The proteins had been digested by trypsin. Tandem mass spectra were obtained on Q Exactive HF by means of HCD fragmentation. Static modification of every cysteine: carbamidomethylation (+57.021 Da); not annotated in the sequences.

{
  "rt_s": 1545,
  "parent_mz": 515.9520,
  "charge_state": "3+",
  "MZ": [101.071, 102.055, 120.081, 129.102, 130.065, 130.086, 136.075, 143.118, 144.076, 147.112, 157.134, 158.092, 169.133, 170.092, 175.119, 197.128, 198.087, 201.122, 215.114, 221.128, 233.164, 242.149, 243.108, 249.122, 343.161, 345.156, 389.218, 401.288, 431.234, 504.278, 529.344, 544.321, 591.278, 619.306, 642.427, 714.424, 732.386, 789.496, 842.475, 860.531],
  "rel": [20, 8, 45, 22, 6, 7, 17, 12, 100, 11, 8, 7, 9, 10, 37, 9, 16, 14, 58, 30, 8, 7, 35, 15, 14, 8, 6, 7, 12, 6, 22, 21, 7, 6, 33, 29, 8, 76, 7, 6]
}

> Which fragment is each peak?
y1 175.12 | y3 431.23 | y4 544.32 | y6 714.42 | y7 842.48 | b2 249.12 | b5 591.28 | y1-NH3 158.09 | a2 221.13 | internal IND 343.16 | Q immonium 101.07 | F immonium 120.08

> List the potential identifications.
1. TFINDLQGLLQQR (confident)

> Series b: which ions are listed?
b2 and b5.

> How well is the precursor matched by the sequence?
That is an error of +2.0 ppm, since the calculated m/z is 515.9510.

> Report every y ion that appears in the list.
y1, y3, y4, y6 and y7.